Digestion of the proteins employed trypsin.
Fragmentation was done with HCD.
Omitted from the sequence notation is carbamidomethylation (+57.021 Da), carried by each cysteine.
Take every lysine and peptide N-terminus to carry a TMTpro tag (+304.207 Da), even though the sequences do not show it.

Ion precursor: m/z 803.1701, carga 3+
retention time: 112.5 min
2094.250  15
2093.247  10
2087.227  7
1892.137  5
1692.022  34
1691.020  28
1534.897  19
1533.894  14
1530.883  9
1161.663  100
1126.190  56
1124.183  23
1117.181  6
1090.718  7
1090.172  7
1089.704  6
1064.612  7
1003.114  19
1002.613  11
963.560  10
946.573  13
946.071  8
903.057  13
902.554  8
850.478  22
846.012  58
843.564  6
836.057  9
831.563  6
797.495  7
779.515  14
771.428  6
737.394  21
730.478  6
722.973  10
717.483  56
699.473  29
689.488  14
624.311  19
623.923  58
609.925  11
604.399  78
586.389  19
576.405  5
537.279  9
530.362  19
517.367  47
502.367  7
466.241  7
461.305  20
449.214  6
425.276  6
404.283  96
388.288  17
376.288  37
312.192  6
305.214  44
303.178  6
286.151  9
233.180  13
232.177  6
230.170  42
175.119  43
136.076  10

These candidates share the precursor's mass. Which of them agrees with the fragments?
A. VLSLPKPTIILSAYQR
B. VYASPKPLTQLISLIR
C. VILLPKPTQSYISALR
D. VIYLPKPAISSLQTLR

A - VLSLPKPTIILSAYQR.

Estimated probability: 99%
Peak labels: 175.119 y1; 303.178 y2; 466.241 y3; 537.279 y4; 624.311 y5; 737.394 y6; 850.478 y7; 963.560 y8; 1064.612 y9; 1161.663 y10; 1691.020 y12; 846.012 y12 2+; 902.554 y13 2+; 946.071 y14 2+; 1002.613 y15 2+; 404.283 b1; 517.367 b2; 604.399 b3; 717.483 b4; 623.923 b6 2+; 722.973 b8 2+; 779.515 b9 2+; 836.057 b10 2+; 286.151 y2-NH3; 449.214 y3-NH3; 586.389 b3-H2O; 699.473 b4-H2O; 376.288 a1; 576.405 a3; 689.488 a4; 312.192 int(PTI); 425.276 int(PTII); 502.367 int(PK-CO); 530.362 int(PK); 730.478 int(SLPK); 136.076 immonium Y; 305.214 cleaved tag; 903.057 y13 2+ iso1; 946.573 y14 2+ iso1; 1003.114 y15 2+ iso1; 1692.022 y12 iso1